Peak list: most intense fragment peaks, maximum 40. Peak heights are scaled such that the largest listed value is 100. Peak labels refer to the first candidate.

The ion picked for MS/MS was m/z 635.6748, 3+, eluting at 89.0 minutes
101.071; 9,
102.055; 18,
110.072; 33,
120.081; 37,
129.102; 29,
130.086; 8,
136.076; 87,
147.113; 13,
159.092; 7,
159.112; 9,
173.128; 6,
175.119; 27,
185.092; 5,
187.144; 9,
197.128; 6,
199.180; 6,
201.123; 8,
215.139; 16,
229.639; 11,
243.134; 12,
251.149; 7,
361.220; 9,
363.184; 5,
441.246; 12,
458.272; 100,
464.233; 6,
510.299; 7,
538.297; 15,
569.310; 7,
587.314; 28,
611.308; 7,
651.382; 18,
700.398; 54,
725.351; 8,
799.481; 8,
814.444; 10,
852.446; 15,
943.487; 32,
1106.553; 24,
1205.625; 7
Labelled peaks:
ion	m/z
y1 +R	175.119
y3 +SV	361.220
y4 +P	458.272
y4²⁺	229.639
y5 +E	587.314
y6 +L	700.398
b5	538.297
b6 +L	651.382
b7 +Y	814.444
b8 +E	943.487
b9 +Y	1106.553
b10 +V	1205.625
y4-NH3	441.246
int. SL-CO	173.128
int. PS	185.092
int. SL	201.123
int. LE-CO	215.139
int. LE	243.134
int. LH	251.149
E immonium	102.055
H immonium	110.072
Y immonium	136.076
Matches: {"SSLLHLYEYVLEPSVR": 0.99}
Mods: none | Chemical formula: C88H137N21O26 | Calculated monoisotopic mass: 1904.0044 Da | Precursor error: -0.9 ppm | Intensity explained: 73% | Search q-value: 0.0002 | Protein: Elongation factor 1-gamma (eEF1gamma, Q9NJH0) | Position in protein: 162-177 | Peptide ends: one end was not made by the enzyme | Order not fixed by the main ion series: S1-H5, S14-V15

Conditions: The sample originates from Drosophila melanogaster. Proteins were cut into peptides with trypsin. The fragmentation method was HCD, and the measurements were made on Q Exactive.